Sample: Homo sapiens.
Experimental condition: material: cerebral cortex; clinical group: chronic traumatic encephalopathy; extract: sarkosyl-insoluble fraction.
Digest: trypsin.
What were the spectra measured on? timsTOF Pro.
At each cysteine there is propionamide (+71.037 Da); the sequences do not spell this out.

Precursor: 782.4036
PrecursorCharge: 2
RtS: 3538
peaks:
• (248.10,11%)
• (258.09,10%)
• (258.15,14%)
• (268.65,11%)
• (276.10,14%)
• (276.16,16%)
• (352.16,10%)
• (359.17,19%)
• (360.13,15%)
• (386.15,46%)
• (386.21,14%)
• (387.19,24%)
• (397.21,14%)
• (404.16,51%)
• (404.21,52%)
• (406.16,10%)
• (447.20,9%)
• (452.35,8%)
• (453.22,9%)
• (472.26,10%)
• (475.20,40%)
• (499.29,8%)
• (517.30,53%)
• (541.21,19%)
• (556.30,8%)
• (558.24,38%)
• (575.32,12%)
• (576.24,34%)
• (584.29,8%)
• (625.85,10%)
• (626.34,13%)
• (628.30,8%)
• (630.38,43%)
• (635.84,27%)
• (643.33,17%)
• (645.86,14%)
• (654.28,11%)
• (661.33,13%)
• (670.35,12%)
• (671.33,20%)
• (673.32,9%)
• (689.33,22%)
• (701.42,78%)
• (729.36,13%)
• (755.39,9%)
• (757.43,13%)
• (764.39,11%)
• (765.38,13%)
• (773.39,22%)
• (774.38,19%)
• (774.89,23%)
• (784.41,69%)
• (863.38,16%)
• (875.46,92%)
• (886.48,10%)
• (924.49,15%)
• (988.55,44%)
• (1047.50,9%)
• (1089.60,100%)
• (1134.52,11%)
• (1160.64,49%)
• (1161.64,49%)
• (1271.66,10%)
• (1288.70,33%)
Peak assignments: 276.16: y2 +EK; 404.21: y3 +Q; 517.30: y4 +I; 630.38: y5 +L; 701.42: y6 +A; 875.46: y7 +C; 988.55: y8 +L; 1089.60: y9 +T; 1160.64: y10 +A; 1288.70: y11 +Q; 276.10: b2 +CT; 404.16: b3 +Q; 475.20: b4 +A; 576.24: b5 +T; 689.33: b6 +L; 863.38: b7 +C; 1047.50: b9 +AL; 258.15: y2-H2O; 386.21: y3-H2O; 387.19: y3-NH3; 499.29: y4-H2O; 1271.66: y11-NH3; 635.84: y11-H2O(2+); 258.09: b2-H2O; 386.15: b3-H2O; 558.24: b5-H2O; 671.33: b6-H2O; 248.10: a2; 447.20: a4; 661.33: a6; 773.39: precursor-H2O(2+); 359.17: internal LCA; 472.26: internal LCAL; 1161.64: y10 iso1
Ranked matches:
- CTQATLCALIQEK 99%
Mods: only the fixed ones
Error: +8.3 ppm
Share of listed intensity explained: 72%
Cleavages seen: 10 of 12
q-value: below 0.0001
From protein: Protein mono-ADP-ribosyltransferase PARP4 (PARP4, Q9UKK3)
Position in protein: 1093-1105
Observed mass: 1562.793 Da